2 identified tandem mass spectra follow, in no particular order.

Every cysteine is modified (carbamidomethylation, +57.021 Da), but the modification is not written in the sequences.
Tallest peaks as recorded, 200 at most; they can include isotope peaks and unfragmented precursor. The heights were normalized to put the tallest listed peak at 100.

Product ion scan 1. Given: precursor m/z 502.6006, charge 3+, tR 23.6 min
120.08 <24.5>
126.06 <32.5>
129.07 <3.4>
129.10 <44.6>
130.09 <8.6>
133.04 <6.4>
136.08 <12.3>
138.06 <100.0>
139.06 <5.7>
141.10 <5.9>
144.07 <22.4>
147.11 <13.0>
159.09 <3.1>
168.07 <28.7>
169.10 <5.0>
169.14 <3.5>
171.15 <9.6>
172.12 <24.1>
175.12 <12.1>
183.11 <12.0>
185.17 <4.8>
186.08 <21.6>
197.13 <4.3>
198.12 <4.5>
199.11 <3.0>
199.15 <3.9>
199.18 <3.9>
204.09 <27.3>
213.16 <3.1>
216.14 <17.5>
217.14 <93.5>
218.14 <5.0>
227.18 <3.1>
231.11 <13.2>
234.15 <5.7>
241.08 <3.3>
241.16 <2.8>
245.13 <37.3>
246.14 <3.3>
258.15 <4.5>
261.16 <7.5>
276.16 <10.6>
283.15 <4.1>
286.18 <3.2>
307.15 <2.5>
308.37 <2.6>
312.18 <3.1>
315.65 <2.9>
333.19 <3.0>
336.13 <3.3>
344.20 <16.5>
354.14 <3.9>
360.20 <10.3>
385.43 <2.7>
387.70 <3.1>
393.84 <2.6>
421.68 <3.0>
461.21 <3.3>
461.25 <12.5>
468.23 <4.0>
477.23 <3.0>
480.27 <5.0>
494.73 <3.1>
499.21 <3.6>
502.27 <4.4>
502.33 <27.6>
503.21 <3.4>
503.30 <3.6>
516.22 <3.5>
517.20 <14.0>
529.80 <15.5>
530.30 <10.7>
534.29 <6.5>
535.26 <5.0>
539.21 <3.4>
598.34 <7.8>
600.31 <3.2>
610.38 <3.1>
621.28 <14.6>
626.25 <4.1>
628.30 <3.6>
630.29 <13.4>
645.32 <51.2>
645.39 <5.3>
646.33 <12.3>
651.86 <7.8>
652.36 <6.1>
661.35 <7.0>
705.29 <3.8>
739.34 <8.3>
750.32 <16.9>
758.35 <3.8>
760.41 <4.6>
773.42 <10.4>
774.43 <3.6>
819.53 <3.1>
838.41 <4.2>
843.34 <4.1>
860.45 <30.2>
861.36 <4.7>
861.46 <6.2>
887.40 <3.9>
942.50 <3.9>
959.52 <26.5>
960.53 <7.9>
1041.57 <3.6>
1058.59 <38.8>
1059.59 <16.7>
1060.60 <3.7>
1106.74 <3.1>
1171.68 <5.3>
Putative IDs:
1. MIVVSKPASENK with O-linked sugar of composition HexNAc1 (+203.079 Da); the site is not settled, fairly high
Ions assigned: 129.10 -> y1-H2O+; 130.09 -> y1-NH3+; 138.06 -> ox HexNAc fragment; 139.06 -> ox HexNAc fragment M+1; 141.10 -> int. PA-CO; 144.07 -> ox HexNAc fragment; 147.11 -> y1+; 168.07 -> ox HexNAc-2H2O; 169.10 -> int. PA; 171.15 -> int. VV-CO; 185.17 -> int. IV-CO; 186.08 -> ox HexNAc-H2O; 198.12 -> int. SK-H2O; 199.15 -> int. VV; 204.09 -> ox HexNAc; 213.16 -> int. IV; 216.14 -> int. SK; 217.14 -> a2+; 218.14 -> a2+ M+1; 245.13 -> b2+; 246.14 -> b2+ M+1; 261.16 -> y2+; 286.18 -> int. VVS; 344.20 -> b3+; 477.23 -> y4+; 480.27 -> y9++; 529.80 -> y10++; 530.30 -> y10++ M+1; 645.32 -> y6+; 646.33 -> y6+ M+1; 651.86 -> Y0++; 652.36 -> Y0++ M+1; 773.42 -> y7+; 774.43 -> y7+ M+1; 860.45 -> y8+; 861.46 -> y8+ M+1; 942.50 -> y9-NH3+; 959.52 -> y9+; 960.53 -> y9+ M+1; 1041.57 -> y10-NH3+; 1058.59 -> y10+; 1059.59 -> y10+ M+1; 1060.60 -> y10+ M+2; 1171.68 -> y11+

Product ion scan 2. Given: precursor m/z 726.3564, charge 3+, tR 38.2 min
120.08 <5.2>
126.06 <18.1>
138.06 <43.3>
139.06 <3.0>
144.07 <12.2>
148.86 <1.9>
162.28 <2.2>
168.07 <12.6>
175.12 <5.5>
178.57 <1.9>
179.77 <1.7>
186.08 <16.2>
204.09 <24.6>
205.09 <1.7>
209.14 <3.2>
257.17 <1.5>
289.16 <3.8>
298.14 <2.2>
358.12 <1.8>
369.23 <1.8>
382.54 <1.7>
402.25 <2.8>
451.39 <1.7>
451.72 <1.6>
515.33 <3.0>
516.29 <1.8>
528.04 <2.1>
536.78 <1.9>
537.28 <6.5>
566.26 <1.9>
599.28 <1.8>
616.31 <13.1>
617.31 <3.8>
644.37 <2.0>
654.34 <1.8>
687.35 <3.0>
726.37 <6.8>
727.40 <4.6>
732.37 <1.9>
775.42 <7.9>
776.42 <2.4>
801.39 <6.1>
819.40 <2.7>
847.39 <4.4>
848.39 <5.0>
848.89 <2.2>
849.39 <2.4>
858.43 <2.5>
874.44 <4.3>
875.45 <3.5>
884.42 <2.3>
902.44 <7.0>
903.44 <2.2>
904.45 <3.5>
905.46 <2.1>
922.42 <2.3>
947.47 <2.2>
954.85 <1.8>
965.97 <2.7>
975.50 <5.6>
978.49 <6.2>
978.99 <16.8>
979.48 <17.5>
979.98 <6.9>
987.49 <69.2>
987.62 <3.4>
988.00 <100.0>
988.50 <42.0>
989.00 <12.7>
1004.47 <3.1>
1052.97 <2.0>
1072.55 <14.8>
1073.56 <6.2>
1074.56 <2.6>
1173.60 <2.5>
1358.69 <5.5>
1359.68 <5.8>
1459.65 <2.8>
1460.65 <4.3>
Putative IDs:
1. RVSASDANTPAEMELLNR + O-linked sugar of composition HexNAc1 (+203.079 Da) (site open), fairly high
Ions assigned: 138.06 -> ox HexNAc fragment; 139.06 -> ox HexNAc fragment M+1; 144.07 -> ox HexNAc fragment; 168.07 -> ox HexNAc-2H2O; 175.12 -> y1+; 186.08 -> ox HexNAc-H2O; 204.09 -> ox HexNAc; 205.09 -> ox HexNAc M+1; 289.16 -> y2+; 298.14 -> int. PAE; 402.25 -> y3+; 451.72 -> b9++; 515.33 -> y4+; 536.78 -> y9++; 599.28 -> b6-NH3+; 616.31 -> b6+; 617.31 -> b6+ M+1; 644.37 -> y5+; 687.35 -> b7+; 726.37 -> parent+++; 775.42 -> y6+; 776.42 -> y6+ M+1; 801.39 -> b8+; 874.44 -> a9+; 875.45 -> a9+ M+1; 884.42 -> b9-H2O+; 902.44 -> b9+; 903.44 -> b9+ M+1; 904.45 -> y7+; 905.46 -> y7+ M+1; 975.50 -> y8+; 987.49 -> Y0++; 988.00 -> Y0++ M+1; 988.50 -> Y0++ M+2; 989.00 -> Y0++ M+3; 1072.55 -> y9+; 1073.56 -> y9+ M+1; 1074.56 -> y9+ M+2; 1173.60 -> y10+; 1358.69 -> y12+; 1459.65 -> b14+; 1460.65 -> b14+ M+1

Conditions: Sample organism: Trichoplusia ni. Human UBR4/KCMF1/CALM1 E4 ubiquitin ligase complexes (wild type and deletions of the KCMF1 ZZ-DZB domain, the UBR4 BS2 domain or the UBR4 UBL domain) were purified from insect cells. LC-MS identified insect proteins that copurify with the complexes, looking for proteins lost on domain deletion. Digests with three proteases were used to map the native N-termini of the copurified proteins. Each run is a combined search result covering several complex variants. Cleavage enzyme: trypsin. The spectra come from Orbitrap Exploris 480, and fragmentation was by HCD.